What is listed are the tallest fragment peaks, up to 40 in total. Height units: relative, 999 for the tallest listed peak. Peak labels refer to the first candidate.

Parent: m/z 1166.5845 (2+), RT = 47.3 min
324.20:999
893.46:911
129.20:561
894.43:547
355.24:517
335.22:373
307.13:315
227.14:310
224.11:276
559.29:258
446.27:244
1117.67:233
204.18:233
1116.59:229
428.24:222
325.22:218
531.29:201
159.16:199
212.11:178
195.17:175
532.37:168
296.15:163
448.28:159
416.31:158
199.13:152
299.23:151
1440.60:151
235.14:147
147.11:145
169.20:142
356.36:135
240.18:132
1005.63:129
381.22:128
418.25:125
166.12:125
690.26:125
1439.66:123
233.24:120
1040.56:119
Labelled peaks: 147.11 is y1 +K | 204.18 is y2 +G | 335.22 is y3 +M | 448.28 is y4 +I | 893.46 is y9 | 324.20 is b2 +WH | 1439.66 is b12 | 129.20 is y1-H2O | 296.15 is a2 | 894.43 is y9 iso1
Ranked matches:
#1 WHPEKPYGMTLVPGGSFIMGK [very likely, 90%]
Molecular formula: C109H162N26O27S2 | Calculated monoisotopic mass: 2331.1544 Da | Precursor mass error: +0.0 ppm | Bond coverage: 6 of 20 | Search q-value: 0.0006 | Order not fixed by the main ion series: W1-H2, P3-V12, P13-F17

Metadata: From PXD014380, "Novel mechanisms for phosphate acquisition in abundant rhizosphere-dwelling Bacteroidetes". The analysed material came from Flavobacterium sp. 316. Conditions of this sample: strain: DSM2064 (UW101); treatment: phosphate deplete; dose: 50 µM KH2PO4; medium: Minimal A medium with glucose. Cleaved with trypsin. Acquisition instrument: Orbitrap Fusion ETD. The fragment scans are low resolution (about ±0.5 m/z).